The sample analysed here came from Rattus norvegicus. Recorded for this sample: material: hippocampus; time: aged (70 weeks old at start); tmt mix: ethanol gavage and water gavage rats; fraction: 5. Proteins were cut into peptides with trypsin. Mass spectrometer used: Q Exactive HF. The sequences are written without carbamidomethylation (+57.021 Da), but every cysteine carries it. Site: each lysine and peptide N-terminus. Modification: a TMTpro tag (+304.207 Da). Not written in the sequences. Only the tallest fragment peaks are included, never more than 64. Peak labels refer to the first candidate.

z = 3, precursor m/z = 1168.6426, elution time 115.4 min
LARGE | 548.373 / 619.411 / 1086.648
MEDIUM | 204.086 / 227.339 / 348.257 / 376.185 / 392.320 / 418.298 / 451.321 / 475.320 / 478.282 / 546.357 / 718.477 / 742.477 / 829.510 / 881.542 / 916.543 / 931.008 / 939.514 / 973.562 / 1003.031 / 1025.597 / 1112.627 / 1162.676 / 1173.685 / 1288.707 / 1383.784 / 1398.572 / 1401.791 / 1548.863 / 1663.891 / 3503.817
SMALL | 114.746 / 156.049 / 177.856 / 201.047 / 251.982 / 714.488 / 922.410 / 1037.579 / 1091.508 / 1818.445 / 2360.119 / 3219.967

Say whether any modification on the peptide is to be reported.
Modifications to report: none.

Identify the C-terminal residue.
Lysine (K)

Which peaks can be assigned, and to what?
376.185 internal-DLF | 418.298 b(1) | 451.321 y(1) | 475.320 b(2) | 546.357 b(3) | 548.373 y(2) | 619.411 y(3) | 714.488 a(5) | 718.477 y(4) | 742.477 b(5) | 829.510 b(6) | 881.542 y(5) | 916.543 b(7) | 973.562 b(8) | 1025.597 y(7) | 1086.648 b(9) | 1112.627 y(8) | 1173.685 b(10) | 1288.707 b(11) | 1383.784 y(11) | 1401.791 b(12) | 1548.863 b(13) | 1663.891 b(14)

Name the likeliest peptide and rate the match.
LGAPVSSGLSDLFDLTSGVGTLSGSYVAPK
Match confidence: very high, 99%
Could also be: none